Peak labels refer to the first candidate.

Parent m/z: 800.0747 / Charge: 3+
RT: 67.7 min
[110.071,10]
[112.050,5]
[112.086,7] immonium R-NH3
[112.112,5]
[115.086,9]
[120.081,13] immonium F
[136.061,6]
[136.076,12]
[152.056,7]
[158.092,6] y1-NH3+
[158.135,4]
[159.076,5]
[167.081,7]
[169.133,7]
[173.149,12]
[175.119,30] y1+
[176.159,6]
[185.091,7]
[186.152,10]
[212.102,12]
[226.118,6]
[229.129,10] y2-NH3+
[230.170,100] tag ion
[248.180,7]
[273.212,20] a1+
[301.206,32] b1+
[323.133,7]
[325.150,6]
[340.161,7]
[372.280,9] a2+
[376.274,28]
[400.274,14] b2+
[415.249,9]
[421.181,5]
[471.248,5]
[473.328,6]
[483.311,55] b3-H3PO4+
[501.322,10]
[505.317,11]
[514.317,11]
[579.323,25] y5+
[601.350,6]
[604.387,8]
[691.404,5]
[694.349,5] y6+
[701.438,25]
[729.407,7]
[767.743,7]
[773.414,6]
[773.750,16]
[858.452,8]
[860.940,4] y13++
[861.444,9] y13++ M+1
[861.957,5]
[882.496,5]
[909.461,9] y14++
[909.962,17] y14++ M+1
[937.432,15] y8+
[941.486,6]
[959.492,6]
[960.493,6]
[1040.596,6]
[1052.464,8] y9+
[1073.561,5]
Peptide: [TMT6plex]-AVT[Phospho]PPVK[TMT6plex]DDNEDVFSAR
Certainty: 0.99
Chemical formula: C96[13C]8H167N24[15N]2O36P; Mass error: +1.7 ppm; Matched intensity: 51%; Bonds covered: 9 of 16; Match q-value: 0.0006; Residues the ladder does not order: P5-D8, N10-E11, V13-A16

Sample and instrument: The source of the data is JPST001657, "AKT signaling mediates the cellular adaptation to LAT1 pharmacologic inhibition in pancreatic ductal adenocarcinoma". Sample: Homo sapiens. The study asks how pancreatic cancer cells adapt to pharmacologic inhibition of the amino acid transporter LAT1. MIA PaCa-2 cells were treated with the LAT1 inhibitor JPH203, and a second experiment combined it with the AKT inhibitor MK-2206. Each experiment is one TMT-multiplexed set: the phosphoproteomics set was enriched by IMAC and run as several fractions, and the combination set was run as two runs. Protein cleavage by trypsin. Which instrument? Q Exactive.